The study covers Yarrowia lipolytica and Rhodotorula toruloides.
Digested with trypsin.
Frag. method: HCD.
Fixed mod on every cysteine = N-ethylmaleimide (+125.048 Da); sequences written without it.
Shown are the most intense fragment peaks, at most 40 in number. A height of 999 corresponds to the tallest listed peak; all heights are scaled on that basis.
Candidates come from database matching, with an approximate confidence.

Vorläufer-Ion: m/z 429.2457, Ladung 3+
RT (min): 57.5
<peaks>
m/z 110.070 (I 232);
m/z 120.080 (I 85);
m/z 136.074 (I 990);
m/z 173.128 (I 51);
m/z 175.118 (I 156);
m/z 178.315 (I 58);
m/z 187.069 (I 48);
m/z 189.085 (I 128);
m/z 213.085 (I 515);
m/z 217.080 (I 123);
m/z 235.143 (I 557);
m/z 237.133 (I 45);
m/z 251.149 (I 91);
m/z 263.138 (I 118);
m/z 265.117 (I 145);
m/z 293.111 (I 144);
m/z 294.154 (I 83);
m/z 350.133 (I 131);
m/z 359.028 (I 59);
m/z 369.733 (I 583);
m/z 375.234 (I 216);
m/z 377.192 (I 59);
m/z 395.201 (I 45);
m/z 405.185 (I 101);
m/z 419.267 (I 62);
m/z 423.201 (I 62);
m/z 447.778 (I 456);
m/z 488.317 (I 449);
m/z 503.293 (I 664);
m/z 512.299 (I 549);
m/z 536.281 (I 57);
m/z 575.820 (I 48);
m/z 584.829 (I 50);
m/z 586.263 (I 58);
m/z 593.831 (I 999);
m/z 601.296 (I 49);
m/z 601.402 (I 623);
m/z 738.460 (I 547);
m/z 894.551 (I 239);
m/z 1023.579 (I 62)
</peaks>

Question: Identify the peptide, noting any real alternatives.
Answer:
#1 VYEGVHLLSIR, confident

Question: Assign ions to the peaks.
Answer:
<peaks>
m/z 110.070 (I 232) imm(H);
m/z 120.080 (I 85) ?;
m/z 136.074 (I 990) imm(Y);
m/z 173.128 (I 51) ?;
m/z 175.118 (I 156) y1;
m/z 178.315 (I 58) ?;
m/z 187.069 (I 48) internal EG;
m/z 189.085 (I 128) ?;
m/z 213.085 (I 515) ?;
m/z 217.080 (I 123) ?;
m/z 235.143 (I 557) a2;
m/z 237.133 (I 45) internal VH;
m/z 251.149 (I 91) internal HL;
m/z 263.138 (I 118) b2;
m/z 265.117 (I 145) internal YE-CO;
m/z 293.111 (I 144) internal YE;
m/z 294.154 (I 83) internal GVH;
m/z 350.133 (I 131) internal YEG;
m/z 359.028 (I 59) ?;
m/z 369.733 (I 583) y6++;
m/z 375.234 (I 216) y3;
m/z 377.192 (I 59) ?;
m/z 395.201 (I 45) ?;
m/z 405.185 (I 101) ?;
m/z 419.267 (I 62) y7++;
m/z 423.201 (I 62) ?;
m/z 447.778 (I 456) y8++;
m/z 488.317 (I 449) y4;
m/z 503.293 (I 664) y9-H2O++;
m/z 512.299 (I 549) y9++;
m/z 536.281 (I 57) ?;
m/z 575.820 (I 48) ?;
m/z 584.829 (I 50) y10-H2O++;
m/z 586.263 (I 58) ?;
m/z 593.831 (I 999) y10++;
m/z 601.296 (I 49) ?;
m/z 601.402 (I 623) y5;
m/z 738.460 (I 547) y6;
m/z 894.551 (I 239) y8;
m/z 1023.579 (I 62) ?
</peaks>

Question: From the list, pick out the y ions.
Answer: y1, y3, y4, y5, y6, y7, y8, y9 and y10.

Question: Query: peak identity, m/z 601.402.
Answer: The annotation at m/z 601.402 is y5, which stands for the last 5 residues (LLSIR), charge 1+.

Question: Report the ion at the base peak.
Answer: mz=593.831; ion=y10++; description=the last 10 residues (YEGVHLLSIR), charge 2+

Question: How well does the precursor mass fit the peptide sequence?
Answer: The deviation from the calculated m/z of 429.2470 is -2.9 ppm.